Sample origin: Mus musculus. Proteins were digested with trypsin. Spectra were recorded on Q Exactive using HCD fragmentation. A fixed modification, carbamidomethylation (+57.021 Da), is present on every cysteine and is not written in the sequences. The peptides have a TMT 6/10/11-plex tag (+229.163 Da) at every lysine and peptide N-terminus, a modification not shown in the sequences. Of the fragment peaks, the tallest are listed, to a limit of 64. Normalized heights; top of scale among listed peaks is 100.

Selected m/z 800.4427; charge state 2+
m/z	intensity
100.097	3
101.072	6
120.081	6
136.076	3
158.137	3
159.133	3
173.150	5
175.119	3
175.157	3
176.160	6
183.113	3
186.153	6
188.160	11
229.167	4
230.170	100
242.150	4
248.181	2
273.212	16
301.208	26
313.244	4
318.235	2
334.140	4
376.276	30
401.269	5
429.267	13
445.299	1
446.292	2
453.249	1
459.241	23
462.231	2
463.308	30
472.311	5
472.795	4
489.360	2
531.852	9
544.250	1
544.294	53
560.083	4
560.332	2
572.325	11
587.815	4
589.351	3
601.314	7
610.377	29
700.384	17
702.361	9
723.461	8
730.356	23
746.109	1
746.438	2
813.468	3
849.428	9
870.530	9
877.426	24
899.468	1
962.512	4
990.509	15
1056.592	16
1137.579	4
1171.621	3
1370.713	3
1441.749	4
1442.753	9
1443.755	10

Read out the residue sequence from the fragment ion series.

The neutral mass is 1598.871 Da for the 2+ precursor at m/z 800.4427.

y ions, from the C-terminus, starting at water plus a proton (19.018):
y1 376.276: +357.258 = K(+229.16)
y2 463.308: +87.032 = S
y3 610.377: +147.069 = F
y4 723.461: +113.084 = L/I
y5 870.530: +147.069 = F
y ion 1056.592: +186.062 = a gap that may be W, or A + D, or E + G (this step gives no order)
y ion 1171.621: +115.029 = D
Final y -> MH+: 428.26 = a gap that may be A + Q, after taking off the terminal +229.16 (this step gives no order)

b ladder (N-terminus first), start = proton (1.007):
b1 301.208: +300.201 = A with the terminal +229.16
b2 429.267: +128.059 = Q
b3 544.294: +115.027 = D
b4 601.314: +57.020 = G
b5 730.356: +129.042 = E
b6 877.426: +147.070 = F
b7 990.509: +113.083 = L/I
b8 1137.579: +147.070 = F
From the last b ion to the whole peptide (MH+ - H2O): 444.29 = a gap that may be K(+229.16) + S (this step gives no order)

Match = AQDGEFIFSK, mass (calc.) = 1598.871 Da. The masses do not tell L from I, so that choice is not read from the ladders.

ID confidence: secure, 99%
Peak labels:
376.276	y1
463.308	y2
610.377	y3
723.461	y4
870.530	y5
1056.592	y7
1171.621	y8
301.208	b1
429.267	b2
544.294	b3
601.314	b4
730.356	b5
877.426	b6
990.509	b7
1137.579	b8
445.299	y2-H2O
273.212	a1
401.269	a2
702.361	a5
849.428	a6
962.512	a7
334.140	int(GEF)
101.072	imm. Q
120.081	imm. F
230.170	intact tag